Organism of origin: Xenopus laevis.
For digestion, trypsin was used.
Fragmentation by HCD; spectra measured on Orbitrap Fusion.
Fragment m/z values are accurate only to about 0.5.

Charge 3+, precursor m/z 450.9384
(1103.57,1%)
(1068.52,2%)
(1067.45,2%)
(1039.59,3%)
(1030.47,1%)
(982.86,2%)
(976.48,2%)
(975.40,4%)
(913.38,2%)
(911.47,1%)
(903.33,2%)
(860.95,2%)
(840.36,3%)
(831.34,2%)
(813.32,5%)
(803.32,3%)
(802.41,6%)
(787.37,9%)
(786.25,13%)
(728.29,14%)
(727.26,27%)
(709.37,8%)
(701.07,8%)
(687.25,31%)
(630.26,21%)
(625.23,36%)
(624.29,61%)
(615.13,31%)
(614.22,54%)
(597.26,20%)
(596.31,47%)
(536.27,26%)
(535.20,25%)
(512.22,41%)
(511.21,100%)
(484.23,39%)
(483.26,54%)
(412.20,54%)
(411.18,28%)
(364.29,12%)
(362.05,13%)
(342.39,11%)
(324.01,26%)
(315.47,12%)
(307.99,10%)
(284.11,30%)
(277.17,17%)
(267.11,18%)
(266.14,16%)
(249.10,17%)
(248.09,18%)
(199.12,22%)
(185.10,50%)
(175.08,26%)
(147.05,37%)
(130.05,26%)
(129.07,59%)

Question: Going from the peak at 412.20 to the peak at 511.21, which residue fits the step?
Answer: The gap amounts to 99.01; the matching residue is valine (V) at residue mass 99.07.

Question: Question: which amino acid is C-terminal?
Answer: K, that is, lysine.

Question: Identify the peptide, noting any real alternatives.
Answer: RVVGVLLGSWHK [near certain, 99%]

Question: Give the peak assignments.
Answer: 147.05 y1+ +K | 284.11 y2+ +H | 614.22 y5+ +GSW | 727.26 y6+ +L | 364.29 y6++ | 840.36 y7+ +L | 412.20 b4+ | 511.21 b5+ +V | 624.29 b6+ +L | 266.14 y2-H2O+ | 267.11 y2-NH3+ | 483.26 a5+ | 1039.59 a10+ | 129.07 a1+ or y1-H2O+ | 512.22 b5+ M+1 | 728.29 y6+ M+1

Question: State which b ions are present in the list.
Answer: b4, b5 and b6.